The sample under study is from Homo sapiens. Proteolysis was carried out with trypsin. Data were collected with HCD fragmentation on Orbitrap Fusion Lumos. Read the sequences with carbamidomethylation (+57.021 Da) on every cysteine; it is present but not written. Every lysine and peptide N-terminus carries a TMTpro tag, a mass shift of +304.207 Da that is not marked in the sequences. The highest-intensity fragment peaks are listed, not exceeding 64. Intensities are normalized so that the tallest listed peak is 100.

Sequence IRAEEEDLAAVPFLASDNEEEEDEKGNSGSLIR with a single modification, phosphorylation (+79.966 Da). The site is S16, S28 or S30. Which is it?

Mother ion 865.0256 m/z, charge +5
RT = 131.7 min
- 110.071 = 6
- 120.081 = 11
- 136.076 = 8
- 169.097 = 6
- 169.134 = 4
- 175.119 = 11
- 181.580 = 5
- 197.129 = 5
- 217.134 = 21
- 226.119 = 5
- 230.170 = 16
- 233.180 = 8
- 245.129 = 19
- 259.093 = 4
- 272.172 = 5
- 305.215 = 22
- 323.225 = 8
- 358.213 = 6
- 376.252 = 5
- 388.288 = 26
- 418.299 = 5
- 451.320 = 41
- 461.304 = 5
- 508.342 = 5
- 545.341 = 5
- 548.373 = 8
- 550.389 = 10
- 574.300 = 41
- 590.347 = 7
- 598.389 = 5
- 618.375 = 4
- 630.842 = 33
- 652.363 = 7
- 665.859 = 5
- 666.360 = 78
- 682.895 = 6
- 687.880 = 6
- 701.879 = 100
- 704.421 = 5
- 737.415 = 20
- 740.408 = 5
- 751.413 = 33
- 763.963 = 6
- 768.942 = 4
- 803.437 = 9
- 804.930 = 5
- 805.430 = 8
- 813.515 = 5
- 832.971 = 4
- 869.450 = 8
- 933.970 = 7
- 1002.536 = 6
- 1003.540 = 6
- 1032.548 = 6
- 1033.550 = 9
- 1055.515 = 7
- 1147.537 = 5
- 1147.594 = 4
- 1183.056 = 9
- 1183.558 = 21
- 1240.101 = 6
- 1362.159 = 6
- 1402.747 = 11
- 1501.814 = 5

The site is S16, that is, IRAEEEDLAAVPFLAS(ph)DNEEEEDEKGNSGSLIR. Modification at S16 explains y8 at 803.437, y13^2 at 869.450 and y14^2 at 933.970; modification at S28 does not. The fragment evidence, y8 at 803.437, y13^2 at 869.450 and y14^2 at 933.970, agrees with S16 but not with S30.

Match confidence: 0.99
Peak annotations: imm(F) 120.081; internal VP-CO 169.134; y1 175.119; internal VP 197.129; internal PF-CO 217.134; internal PF 245.129; internal EE 259.093; whole tag 305.215; b3^2 323.225; internal PFL 358.213; b1 418.299; y5 545.341; b7^2 574.300; y9^2 618.375; b8^2 630.842; b9^2 666.360; y10^2 682.895; b10^2 701.879; y11^2 740.408; b11^2 751.413; y8 803.437; y12^2 804.930; y12^2 13C 805.430; y13^2 869.450; y14^2 933.970; y16^2 1055.515; y18-H3PO4^2 1147.537; b7 1147.594; y19-H3PO4^2 1183.056; y19-H3PO4^2 13C 1183.558; b10 1402.747; b11 1501.814